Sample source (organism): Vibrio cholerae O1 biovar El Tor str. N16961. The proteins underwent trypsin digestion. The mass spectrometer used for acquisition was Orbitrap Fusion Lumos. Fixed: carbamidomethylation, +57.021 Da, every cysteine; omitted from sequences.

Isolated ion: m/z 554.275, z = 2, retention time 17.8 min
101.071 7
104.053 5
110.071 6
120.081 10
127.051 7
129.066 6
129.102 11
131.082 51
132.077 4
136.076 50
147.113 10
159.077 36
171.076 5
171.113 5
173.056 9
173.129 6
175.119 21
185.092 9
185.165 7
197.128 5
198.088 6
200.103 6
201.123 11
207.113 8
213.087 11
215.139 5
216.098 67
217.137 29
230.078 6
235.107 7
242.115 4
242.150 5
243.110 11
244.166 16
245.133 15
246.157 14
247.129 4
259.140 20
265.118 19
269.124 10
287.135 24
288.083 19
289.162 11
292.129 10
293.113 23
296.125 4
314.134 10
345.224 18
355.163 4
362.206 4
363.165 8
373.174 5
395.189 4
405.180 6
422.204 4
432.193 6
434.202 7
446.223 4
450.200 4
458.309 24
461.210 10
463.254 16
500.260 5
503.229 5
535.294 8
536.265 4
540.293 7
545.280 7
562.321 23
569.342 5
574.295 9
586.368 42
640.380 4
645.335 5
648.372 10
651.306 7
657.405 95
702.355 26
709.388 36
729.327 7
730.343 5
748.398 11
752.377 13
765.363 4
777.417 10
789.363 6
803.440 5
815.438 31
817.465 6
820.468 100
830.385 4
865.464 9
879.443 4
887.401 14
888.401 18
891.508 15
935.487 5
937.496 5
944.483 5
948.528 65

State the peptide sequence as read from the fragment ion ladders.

The 2+ precursor at m/z 554.275 corresponds to a neutral mass of 1106.535 Da.

Series: y; read from: C-terminus; start: water plus a proton (19.018):
y1 175.119: +156.101 = R
y2 289.162: +114.043 = N
y4 461.210: +172.048 = a gap that may be D + G (this step gives no order)
y5 574.295: +113.085 = L/I
y6 645.335: +71.040 = A
y7 702.355: +57.020 = G
y8 815.438: +113.083 = L/I
y9 944.483: +129.045 = E
Intact peptide (MH+) less the final y ion: 163.06 = Y

These singly charged ions give only part of the sequence: YELGAL[gap 172.048]NR. L is written for L/I.

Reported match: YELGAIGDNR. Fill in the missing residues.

GD weighs 172.048, for the gap of 172.048.
Its calculated mass is 1106.536 Da, and the precursor gives 1106.535.

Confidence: firm
Ions assigned:
imm(Y)	136.076
y8	815.438
y7	702.355
b2	293.113
y1	175.119
a2	265.118
y2	289.162
y4	461.210
y5	574.295
y6	645.335
y9	944.483
Looks chimeric with: SAGAYAQLVAR/2 at m/z 553.80, with b2 159.077, b3 216.098, y2 246.157, b4 287.135, y3 345.224, b5 450.200, y4 458.309, y5 586.368, y6 657.405, y7 820.468, y8 891.508, y9 948.528